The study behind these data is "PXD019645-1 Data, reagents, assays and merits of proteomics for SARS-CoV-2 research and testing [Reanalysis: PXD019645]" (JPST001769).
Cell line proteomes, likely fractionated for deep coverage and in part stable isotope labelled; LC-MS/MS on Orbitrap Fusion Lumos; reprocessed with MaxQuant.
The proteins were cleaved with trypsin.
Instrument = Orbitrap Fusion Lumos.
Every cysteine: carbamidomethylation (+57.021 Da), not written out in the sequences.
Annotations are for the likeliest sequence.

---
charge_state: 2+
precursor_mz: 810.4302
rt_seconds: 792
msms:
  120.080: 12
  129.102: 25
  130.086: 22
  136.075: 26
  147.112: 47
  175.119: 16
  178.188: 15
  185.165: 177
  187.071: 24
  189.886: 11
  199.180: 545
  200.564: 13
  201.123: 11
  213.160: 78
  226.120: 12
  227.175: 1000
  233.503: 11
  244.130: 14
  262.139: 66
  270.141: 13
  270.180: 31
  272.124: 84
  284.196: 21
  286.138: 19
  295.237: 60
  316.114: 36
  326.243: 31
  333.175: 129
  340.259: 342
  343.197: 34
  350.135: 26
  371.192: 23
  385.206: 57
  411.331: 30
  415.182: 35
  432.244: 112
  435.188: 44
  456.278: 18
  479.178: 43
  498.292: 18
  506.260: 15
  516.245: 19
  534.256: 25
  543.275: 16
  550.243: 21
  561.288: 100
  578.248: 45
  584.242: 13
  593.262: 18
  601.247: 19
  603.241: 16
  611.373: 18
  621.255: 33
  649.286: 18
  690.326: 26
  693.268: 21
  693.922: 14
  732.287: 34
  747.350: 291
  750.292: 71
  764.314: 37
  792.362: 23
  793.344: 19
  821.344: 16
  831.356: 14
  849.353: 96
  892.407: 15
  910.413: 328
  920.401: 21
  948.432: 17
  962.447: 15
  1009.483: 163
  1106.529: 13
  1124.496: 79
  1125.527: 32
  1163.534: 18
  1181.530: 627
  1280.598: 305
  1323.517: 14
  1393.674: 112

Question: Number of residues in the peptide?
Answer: 15 residues in total.

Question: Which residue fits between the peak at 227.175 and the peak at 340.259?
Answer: The separation is 113.084, consistent with leucine or isoleucine (L/I) at residue mass 113.084.

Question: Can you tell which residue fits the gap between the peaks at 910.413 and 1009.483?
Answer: Gap of 99.070 observed, consistent with residue mass 99.068 for valine (V).

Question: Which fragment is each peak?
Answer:
129.102 y1-H2O
130.086 y1-NH3
136.075 imm(Y)
147.112 y1
185.165 int. LV-CO
187.071 int. GE
199.180 a2
213.160 int. LV
227.175 b2
244.130 y2-H2O
262.139 y2
270.180 int. LVG
272.124 int. VGD
286.138 int. VAD
316.114 int. GEE
326.243 int. LLV
333.175 y3
340.259 b3
350.135 int. YGE
371.192 int. VGDV
385.206 int. LVGD
415.182 int. GEEV
432.244 y4
435.188 int. GDVY
479.178 int. YGEE
543.275 y5-H2O
561.288 y5
611.373 b6
690.326 y6
747.350 y7
892.407 y8-H2O
910.413 y8
1009.483 y9
1181.530 y11
1280.598 y12
1393.674 y13

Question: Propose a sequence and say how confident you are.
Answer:
1) LLLVGDVYGEEVADK	99%

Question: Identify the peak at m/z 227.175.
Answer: The identity of the m/z 227.175 peak is b2: the first 2 residues (LL), charge 1+.